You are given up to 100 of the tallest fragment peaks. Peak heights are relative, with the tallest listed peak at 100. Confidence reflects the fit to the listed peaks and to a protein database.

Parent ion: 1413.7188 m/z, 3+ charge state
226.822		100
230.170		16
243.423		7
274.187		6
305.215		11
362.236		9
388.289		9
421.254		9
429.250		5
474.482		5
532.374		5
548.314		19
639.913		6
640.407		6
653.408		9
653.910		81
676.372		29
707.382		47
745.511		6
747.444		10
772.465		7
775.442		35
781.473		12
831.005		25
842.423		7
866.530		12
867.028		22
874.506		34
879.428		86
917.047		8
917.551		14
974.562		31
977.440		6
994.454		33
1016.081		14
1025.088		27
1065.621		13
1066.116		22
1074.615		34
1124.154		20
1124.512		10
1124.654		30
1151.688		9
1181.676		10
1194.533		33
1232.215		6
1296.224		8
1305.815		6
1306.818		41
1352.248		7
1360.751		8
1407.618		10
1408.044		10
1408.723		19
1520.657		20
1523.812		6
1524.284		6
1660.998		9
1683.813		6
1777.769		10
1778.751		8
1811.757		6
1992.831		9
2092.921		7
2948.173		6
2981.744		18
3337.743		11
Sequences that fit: {"[+304.2071]-GWQVVK[+304.2071]PGTVATDTVVNTGAEGGPDAEN[+0.9840]GDTGQFVR": "almost certain"}
Monoisotopic mass: 4238.1377 Da; Error: -0.7 ppm; Explained intensity: 71%; Cleavages seen: 22 of 35
Peak labels:
879.43: y_8
653.91: b_6^2
707.38: y_6
1306.82: b_6
775.44: b_4
874.51: b_5
1074.62: b_15^2
994.45: y_9
1194.53: y_11
974.56: b_13^2
1124.65: b_16^2 13C
676.37: b_3
1025.09: b_14^2
831.01: b_10^2
867.03: b_11^2 13C
1066.12: b_15-NH3^2
1520.66: y_15
1124.15: b_16^2
548.31: b_2
1016.08: b_14-H2O^2
917.55: b_12^2 13C
1065.62: b_15-H2O^2
781.47: b_9^2
866.53: b_11^2
305.22: tag ion
1408.04: p-NH3^3
747.44: a_4
1777.77: y_18
421.25: y_3
362.24: b_1
1992.83: y_20
1661.00: b_10
917.05: b_12^2
772.47: b_9-H2O^2
274.19: y_2
977.44: y_9-NH3
532.37: int VK[+304.2071]

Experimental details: The peptides come from proteins digested with trypsin. Recorded on Orbitrap Fusion Lumos.